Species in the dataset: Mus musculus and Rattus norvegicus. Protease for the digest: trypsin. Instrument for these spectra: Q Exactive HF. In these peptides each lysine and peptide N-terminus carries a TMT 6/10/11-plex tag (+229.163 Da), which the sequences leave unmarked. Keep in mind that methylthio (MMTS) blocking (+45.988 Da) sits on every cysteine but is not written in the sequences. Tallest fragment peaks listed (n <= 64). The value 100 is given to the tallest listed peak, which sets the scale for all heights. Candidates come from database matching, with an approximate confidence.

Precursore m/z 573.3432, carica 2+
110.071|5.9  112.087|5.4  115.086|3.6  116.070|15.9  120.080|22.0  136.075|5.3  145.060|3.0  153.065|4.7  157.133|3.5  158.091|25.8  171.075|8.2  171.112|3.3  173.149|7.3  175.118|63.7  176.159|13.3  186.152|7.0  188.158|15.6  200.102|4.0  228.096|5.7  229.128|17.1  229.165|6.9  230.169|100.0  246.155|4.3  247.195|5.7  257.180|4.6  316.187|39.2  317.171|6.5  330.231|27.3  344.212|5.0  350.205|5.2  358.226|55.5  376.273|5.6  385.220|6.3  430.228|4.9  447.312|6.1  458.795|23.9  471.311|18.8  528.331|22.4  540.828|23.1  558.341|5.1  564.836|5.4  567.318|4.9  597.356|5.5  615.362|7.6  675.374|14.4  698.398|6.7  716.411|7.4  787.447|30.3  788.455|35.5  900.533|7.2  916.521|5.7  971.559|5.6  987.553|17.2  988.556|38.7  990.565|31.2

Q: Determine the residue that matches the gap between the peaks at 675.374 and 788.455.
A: Subtraction gives 113.081, which matches the residue mass of leucine or isoleucine (L/I) (113.084).

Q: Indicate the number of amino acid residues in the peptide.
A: Length: 9 residues.

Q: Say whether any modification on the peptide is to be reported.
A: The answer is no.

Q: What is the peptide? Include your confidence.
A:
1. QLGSTALAR | 99%

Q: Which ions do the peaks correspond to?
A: immonium R-NH3 (112.087), int. GS (145.060), y1-NH3 (158.091), int. LG (171.112), y1 (175.118), y2-NH3 (229.128), cleaved tag (230.169), y2 (246.155), a1 (330.231), b1 (358.226), b2 (471.311), b3 (528.331), b4-H2O (597.356), b4 (615.362), y7 (675.374), b5-H2O (698.398), b5 (716.411), b6 (787.447), y8 (788.455), b7 (900.533), b8 (971.559)